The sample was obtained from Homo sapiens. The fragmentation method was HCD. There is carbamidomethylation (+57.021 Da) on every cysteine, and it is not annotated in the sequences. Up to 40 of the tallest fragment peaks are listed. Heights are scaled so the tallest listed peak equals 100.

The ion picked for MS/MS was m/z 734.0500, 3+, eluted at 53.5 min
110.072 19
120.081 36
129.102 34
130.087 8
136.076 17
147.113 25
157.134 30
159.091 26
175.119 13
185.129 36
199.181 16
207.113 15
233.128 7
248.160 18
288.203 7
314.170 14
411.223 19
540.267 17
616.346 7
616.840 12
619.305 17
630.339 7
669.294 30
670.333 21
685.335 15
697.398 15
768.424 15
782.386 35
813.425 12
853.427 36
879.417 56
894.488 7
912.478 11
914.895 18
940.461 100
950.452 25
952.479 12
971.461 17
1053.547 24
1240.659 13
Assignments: 147.113 y1 +K, 248.160 y2 +T, 411.223 y3 +Y, 540.267 y4 +E, 782.386 y6 +IE, 853.427 y7 +A, 940.461 y8 +S, 1053.547 y9 +L, 129.102 y1-H2O, 130.087 y1-NH3, 314.170 internal-AIE, 110.072 Imm-H, 136.076 Imm-Y
Proposed peptide: HLDKKPQ[Deamidated]EAVLSAIEEYTK
Assignment confidence: 0.65
Runners-up: HLDKKPQEAVLSAIEEYTK via the M+1 peak - 0.25
Either deamidation, or the instrument picked a heavier isotope.
Observed mass: 2199.128 Da